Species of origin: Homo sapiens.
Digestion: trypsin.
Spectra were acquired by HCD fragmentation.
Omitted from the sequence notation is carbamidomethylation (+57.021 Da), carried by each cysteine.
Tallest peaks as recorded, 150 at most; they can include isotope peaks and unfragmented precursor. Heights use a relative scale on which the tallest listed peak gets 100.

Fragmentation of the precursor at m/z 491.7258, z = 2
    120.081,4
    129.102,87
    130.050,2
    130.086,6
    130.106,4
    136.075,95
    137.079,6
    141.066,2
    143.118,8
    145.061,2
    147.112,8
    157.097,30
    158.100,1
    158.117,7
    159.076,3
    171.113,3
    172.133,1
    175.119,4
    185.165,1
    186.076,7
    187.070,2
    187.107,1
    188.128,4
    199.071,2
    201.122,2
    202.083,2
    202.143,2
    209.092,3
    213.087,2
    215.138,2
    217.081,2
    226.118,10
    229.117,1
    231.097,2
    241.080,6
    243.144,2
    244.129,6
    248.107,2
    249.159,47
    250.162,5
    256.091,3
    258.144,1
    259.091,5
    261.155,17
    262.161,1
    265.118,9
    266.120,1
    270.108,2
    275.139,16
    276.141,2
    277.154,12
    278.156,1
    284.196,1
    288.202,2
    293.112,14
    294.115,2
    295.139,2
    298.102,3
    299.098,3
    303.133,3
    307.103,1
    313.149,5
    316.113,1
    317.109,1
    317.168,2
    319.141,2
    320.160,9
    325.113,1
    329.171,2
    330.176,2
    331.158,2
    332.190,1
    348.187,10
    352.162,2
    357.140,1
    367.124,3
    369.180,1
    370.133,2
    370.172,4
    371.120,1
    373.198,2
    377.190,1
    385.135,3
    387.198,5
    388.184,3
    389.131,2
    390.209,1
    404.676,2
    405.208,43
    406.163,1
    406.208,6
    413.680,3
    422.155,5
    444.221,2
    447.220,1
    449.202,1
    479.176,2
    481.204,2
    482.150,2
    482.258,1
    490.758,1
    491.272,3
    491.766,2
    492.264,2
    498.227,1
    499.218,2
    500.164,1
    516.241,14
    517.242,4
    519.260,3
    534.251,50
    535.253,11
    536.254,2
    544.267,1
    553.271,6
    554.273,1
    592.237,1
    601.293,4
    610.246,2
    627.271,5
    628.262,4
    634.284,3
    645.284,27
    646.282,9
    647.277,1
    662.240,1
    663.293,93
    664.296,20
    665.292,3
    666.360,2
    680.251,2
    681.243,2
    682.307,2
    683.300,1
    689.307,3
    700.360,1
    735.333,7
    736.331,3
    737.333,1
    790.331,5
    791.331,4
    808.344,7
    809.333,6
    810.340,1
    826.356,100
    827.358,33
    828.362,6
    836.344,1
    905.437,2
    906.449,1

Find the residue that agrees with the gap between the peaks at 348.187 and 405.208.
The peaks are 57.021 apart, matching glycine (G) with residue mass 57.021.

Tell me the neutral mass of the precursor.
Subtract 1.00728 from the m/z and multiply the result by 2: 981.437 Da.

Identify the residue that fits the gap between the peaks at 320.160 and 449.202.
It works out to 129.042, which fits glutamate (E) (residue mass 129.043).

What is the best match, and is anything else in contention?
[Carbamyl]-LYEEGSNK, confident, 99%

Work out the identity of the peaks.
129.102 [a1] | 130.086 [y1-NH3] | 130.106 [a1 iso1] | 136.075 [Y immonium] | 137.079 [Y immonium iso1] | 145.061 [int. GS] | 147.112 [y1] | 157.097 [b1] | 158.100 [b1 iso1] | 159.076 [int. EG-CO] | 187.070 [int. EG] | 202.083 [int. SN] | 231.097 [int. EE-CO] | 241.080 [int. EE-H2O] | 243.144 [y2-H2O] | 244.129 [y2-NH3] | 259.091 [int. EE] | 261.155 [y2] | 262.161 [y2 iso1] | 265.118 [int. YE-CO] | 266.120 [int. YE-CO iso1] | 293.112 [int. YE] | 294.115 [int. YE iso1] | 298.102 [int. EEG-H2O] | 316.113 [int. EEG] | 320.160 [b2] | 330.176 [y3-H2O] | 331.158 [y3-NH3] | 348.187 [y3] | 387.198 [y4-H2O] | 388.184 [y4-NH3] | 404.676 [y7-H2O 2+] | 405.208 [y4] | 406.208 [y4 iso1] | 413.680 [y7 2+] | 422.155 [int. YEE] | 449.202 [b3] | 479.176 [int. YEEG] | 516.241 [y5-H2O] | 517.242 [y5-H2O iso1] | 534.251 [y5] | 535.253 [y5 iso1] | 536.254 [y5 iso2] | 645.284 [y6-H2O] | 646.282 [y6-H2O iso1] | 663.293 [y6] | 664.296 [y6 iso1] | 808.344 [y7-H2O] | 809.333 [y7-NH3] | 810.340 [y7-NH3 iso1] | 826.356 [y7] | 827.358 [y7 iso1] | 828.362 [y7 iso2] | 836.344 [b7]